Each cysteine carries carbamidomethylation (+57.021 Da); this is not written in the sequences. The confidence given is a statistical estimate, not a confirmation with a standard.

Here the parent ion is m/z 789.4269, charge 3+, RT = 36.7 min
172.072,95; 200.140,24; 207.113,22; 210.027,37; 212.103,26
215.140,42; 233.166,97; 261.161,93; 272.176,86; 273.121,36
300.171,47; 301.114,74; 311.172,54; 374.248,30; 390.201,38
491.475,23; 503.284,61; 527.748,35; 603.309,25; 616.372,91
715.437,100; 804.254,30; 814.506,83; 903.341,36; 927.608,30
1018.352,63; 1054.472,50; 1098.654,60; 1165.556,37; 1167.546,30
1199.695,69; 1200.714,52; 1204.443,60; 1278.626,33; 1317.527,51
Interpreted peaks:
y3+ 390.201
y4+ 503.284
y5+ 616.372
y6+ 715.437
y7+ 814.506
y10+ 1098.654
y11+ 1199.695
b2+ 172.072
b3+ 301.114
b10+ 1054.472
b10++ 527.748
b11+ 1167.546
y5-NH3++ 300.171
a3+ 273.121
int(PN) 212.103
int(IT) 215.140
int(PNV) 311.172
Candidates:
#1 NGEADEKPNVITGNLVVILNEK	0.90
Modifications: none
Formula: C102H172N28O36
Calculated mass: 2365.2489 Da
Precursor error: +4.2 ppm
Intensity explained: 55%
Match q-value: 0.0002
Observed mass: 2365.259 Da
Order not shown by the fragments: N1-G2, A4-V10, G13-L15, N20-K22

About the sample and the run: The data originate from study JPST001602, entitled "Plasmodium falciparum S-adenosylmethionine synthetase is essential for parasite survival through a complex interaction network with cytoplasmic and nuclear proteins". Conditions of this sample: organism: Plasmodium falciparum; strain: NF54; extract: streptavidin pull-down of biotinylated proteins; method: nanoLC-MS/MS Orbitrap Exploris 480 DDA positive mode. Proteolysis: trypsin. The technique used to fragment the peptides was HCD.